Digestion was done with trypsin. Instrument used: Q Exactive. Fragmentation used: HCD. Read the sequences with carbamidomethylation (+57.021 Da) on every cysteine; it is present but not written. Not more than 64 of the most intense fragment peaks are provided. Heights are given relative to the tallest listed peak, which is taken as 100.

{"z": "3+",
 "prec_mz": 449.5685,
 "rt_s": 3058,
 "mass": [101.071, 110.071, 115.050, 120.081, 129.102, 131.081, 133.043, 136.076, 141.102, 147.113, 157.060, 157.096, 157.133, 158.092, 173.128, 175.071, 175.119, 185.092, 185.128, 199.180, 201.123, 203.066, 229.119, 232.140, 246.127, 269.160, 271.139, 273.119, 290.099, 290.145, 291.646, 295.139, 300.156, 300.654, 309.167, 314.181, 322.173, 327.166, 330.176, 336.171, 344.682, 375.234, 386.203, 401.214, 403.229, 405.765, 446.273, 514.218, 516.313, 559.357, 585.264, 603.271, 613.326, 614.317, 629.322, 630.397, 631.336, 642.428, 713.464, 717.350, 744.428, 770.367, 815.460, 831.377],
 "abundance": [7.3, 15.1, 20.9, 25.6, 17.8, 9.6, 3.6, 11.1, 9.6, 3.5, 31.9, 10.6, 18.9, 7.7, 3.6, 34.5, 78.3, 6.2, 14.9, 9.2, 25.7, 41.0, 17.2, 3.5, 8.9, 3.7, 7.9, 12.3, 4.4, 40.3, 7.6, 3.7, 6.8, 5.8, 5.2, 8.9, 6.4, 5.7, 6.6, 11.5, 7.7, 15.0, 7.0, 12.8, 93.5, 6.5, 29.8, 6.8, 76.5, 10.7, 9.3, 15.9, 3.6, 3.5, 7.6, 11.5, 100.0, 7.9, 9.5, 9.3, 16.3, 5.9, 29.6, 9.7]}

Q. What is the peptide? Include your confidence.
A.
1. SDSK[GG]ALDLLDR | almost certain

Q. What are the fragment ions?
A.
- y1, 175.119
- y2, 290.145
- y3, 403.229
- y4, 516.313
- y5, 631.336
- y6, 744.428
- y7, 815.460
- b2, 203.066
- b3, 290.099
- b5, 603.271
- b7, 831.377
- y1-NH3, 158.092
- y2-NH3, 273.119
- y3-NH3, 386.203
- y5-H2O, 613.326
- y5-NH3, 614.317
- b5-H2O, 585.264
- a2, 175.071
- internal AL-CO, 157.133
- internal AL, 185.128
- internal LD-CO, 201.123
- internal LD, 229.119
- internal ALD, 300.156
- internal K[GG]A, 314.181
- internal SK[GG], 330.176
- internal SK[GG]A, 401.214

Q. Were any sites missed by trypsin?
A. Missed cleavages: none.

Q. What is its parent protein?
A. Mitogen-activated protein kinase 3 (Mapk3, Q63844), residues 300 to 310.

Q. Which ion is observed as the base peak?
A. m/z 631.336 is identified as y5, representing the last 5 residues (DLLDR), charge 1+.